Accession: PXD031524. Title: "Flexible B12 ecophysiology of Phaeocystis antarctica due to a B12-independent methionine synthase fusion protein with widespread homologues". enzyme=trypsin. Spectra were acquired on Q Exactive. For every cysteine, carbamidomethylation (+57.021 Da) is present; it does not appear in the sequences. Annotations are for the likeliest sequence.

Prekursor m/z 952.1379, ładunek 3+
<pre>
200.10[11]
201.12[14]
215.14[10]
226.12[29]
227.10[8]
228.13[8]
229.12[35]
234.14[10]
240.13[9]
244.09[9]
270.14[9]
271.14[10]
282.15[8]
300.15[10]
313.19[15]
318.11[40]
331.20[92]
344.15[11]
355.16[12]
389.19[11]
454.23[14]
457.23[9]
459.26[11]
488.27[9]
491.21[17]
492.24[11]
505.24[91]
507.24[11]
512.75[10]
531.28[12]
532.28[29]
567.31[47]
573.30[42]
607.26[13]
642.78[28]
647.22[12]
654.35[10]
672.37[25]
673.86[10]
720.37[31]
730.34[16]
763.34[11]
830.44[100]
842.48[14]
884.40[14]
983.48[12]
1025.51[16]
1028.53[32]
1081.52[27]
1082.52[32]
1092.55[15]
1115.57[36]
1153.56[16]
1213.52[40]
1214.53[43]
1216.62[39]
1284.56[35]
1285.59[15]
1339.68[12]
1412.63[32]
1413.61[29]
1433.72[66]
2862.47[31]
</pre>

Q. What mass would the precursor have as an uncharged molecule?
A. It is 2853.392 Da, since (m/z − 1.00728) × 3 gives that value.

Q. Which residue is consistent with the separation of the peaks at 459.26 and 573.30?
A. Gap: 114.04 | Match: asparagine (N) | Residue mass: 114.04

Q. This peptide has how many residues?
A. A total of 28 residues.

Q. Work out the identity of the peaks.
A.
234.14 y2
331.20 y3
459.26 y5
573.30 y6
672.37 y7
842.48 y9
1028.53 y11
1115.57 y12
1216.62 y13
567.31 b5
654.35 b6
884.40 b8
983.48 b9
1213.52 b11
1284.56 b12
1412.63 b13
313.19 y3-H2O
226.12 GAP internal
244.09 GEG internal
271.14 VNG internal
282.15 EGI-H2O internal
300.15 EGI internal
355.16 PQE internal
454.23 PQEV internal
1214.53 b11 13C

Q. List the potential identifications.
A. LPQEVSDDVDDAQLLTSGEGIVNGAPSK - 0.98

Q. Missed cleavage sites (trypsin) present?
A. No missed sites.

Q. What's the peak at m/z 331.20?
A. Identity of m/z 331.20: y3 - the last 3 residues (PSK), charge 1+.

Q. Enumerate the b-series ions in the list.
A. b5, b6, b8, b9, b11, b12 and b13.

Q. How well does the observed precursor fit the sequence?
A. We calculate m/z 952.1366, so the error is +1.4 ppm.